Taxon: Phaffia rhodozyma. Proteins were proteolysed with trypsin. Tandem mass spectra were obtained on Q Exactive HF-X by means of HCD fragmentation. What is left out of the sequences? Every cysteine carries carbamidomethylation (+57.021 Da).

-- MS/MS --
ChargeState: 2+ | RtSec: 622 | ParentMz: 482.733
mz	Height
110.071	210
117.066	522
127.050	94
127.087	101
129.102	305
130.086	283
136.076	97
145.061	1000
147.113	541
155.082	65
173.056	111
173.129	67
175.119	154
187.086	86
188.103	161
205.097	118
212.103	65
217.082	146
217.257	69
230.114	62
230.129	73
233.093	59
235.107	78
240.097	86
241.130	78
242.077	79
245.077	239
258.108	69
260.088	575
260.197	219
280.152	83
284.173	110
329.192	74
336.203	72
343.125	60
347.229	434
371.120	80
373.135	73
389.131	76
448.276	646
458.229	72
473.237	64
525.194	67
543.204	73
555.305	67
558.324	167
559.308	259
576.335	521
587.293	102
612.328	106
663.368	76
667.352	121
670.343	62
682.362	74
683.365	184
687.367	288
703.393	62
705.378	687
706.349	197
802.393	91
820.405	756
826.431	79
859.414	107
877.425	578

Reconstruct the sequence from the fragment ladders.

The precursor ion (m/z 482.733, charge 2+) has a neutral mass of 963.451 Da.

Take water plus a proton (19.018) as the start and read the y series from the C-terminus:
y1 147.113: +128.095 = K
y2 260.197: +113.084 = L/I
y3 347.229: +87.032 = S
y4 448.276: +101.047 = T
y5 576.335: +128.059 = Q
y6 705.378: +129.043 = E
y7 820.405: +115.027 = D
y8 877.425: +57.020 = G
From the last y ion to the whole peptide (MH+): 87.03 = S

The b series is read from the N-terminus and starts from a proton (1.007):
b2 145.061: +144.054 = tentatively G + S, order unknown
b3 260.088: +115.027 = D
b4 389.131: +129.043 = E

Peptide matched to the spectrum: SGDEQTSLK, computed mass 963.451 Da. The mass differences alone cannot distinguish L from I.

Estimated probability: 0.99
Peak identities:
ion	m/z
a2	117.066
b2-H2O	127.050
y1-H2O	129.102
y1-NH3	130.086
b2	145.061
y1	147.113
int GD	173.056
int QT-H2O	212.103
int DE-CO	217.082
int QT	230.114
int EQ-H2O	240.097
b3-H2O	242.077
int DE	245.077
int EQ	258.108
b3	260.088
y2	260.197
y3	347.229
b4-H2O	371.120
int DEQ	373.135
b4	389.131
y4	448.276
y5-H2O	558.324
y5-NH3	559.308
y5	576.335
y6-H2O	687.367
y6	705.378
y7-H2O	802.393
y7	820.405
y8-H2O	859.414
y8	877.425